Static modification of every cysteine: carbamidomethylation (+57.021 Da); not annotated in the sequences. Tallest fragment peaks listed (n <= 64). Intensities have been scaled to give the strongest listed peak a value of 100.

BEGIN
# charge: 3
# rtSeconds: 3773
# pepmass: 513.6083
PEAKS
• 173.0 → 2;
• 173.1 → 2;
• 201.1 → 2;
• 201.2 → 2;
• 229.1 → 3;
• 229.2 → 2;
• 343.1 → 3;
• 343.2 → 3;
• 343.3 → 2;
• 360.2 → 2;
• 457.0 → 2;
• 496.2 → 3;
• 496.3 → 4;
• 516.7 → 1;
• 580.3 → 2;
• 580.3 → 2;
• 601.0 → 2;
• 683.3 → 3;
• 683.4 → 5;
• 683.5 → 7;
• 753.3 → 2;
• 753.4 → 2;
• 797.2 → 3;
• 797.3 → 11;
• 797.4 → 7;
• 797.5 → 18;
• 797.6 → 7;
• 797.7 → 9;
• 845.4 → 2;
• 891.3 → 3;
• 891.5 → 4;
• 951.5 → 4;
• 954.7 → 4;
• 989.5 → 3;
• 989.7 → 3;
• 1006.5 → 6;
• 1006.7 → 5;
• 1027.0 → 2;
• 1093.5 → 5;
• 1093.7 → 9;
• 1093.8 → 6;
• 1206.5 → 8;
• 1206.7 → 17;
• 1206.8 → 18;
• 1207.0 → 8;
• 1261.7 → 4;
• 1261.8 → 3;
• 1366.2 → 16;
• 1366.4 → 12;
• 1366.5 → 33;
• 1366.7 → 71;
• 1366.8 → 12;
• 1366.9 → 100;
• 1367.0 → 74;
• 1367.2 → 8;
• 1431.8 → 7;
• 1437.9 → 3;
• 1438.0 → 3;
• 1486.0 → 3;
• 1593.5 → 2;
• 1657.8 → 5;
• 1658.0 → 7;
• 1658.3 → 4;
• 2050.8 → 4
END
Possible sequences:
  TACINLIHNLNQK | very likely
Modified residues: only the fixed ones
Formula: C65H111N21O20S
Precursor error: -0.3 ppm
Share of listed intensity explained: 23%
Cleavages seen: 5 of 12
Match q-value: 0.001
Neutral mass: 1537.803 Da
Order not shown by the fragments: N5-I7, H8-K13
Peak annotations: b2 173.0, y6 753.3, y9 1093.7, y10 1206.8, y11 1366.9, y12 1437.9

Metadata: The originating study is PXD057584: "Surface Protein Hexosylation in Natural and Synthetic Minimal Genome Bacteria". The study's record names Mycoplasmoides genitalium G37 and Mycoplasma mycoides subsp. capri str. GM12. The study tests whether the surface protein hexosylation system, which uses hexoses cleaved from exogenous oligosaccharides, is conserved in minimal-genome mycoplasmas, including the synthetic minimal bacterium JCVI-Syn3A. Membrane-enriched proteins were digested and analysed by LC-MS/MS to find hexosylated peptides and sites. The sample: strain: JCVI-Syn3A; material: membrane-enriched cell fraction; genotype: synthetic minimal genome; medium: SP4 medium with 3 mg/mL maltose; time: stationary phase; extract: trypsin/Lys-C digest, C18 cleanup. Enzyme used for proteolysis: trypsin. Acquired on LTQ Orbitrap Velos Pro. The fragment scans are low resolution (about ±0.5 m/z).